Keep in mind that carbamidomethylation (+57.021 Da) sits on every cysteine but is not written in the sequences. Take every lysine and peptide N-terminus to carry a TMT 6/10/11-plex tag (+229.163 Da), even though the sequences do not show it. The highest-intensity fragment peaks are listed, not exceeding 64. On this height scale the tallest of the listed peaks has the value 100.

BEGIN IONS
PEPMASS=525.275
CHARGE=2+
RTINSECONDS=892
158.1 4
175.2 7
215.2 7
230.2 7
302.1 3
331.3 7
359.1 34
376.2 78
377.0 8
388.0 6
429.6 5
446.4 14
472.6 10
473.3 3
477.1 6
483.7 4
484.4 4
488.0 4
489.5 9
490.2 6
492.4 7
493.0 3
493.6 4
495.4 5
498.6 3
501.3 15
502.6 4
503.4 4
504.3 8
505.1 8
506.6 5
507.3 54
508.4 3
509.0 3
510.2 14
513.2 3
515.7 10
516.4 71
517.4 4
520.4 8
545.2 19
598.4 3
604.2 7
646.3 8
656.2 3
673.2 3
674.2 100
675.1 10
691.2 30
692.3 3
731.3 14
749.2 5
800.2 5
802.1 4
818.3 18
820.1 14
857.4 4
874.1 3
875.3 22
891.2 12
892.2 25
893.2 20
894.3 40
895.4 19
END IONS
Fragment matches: y1 +R at 175.2 | y4 +GSG at 376.2 | y5 +E at 505.1 | y6 +V at 604.2 | y7 +S at 691.2 | b1 +E at 359.1 | b3 +SV at 545.2 | b4 +E at 674.2 | b5 +G at 731.3 | b6 +S at 818.3 | b7 +G at 875.3 | y1-17 at 158.1 | y3-17 at 302.1 | y7-18 at 673.2 | b4-18 at 656.2 | b7-18 at 857.4 | prec-18^2 at 516.4 | b4 13C at 675.1 | y7 13C at 692.3
Peptide: ESVEGSGR, probability 99%
Mods: only the fixed ones | Theoretical neutral mass: 1048.5352 Da | Cleavages seen: 7 of 7 | Protein's organism: Mus musculus | Residues whose order the peaks leave open: none

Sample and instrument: Sample organism: Mus musculus. The proteins had been digested by trypsin. Spectra were acquired by CID fragmentation. MS2 resolution: low (0.5 m/z tolerance).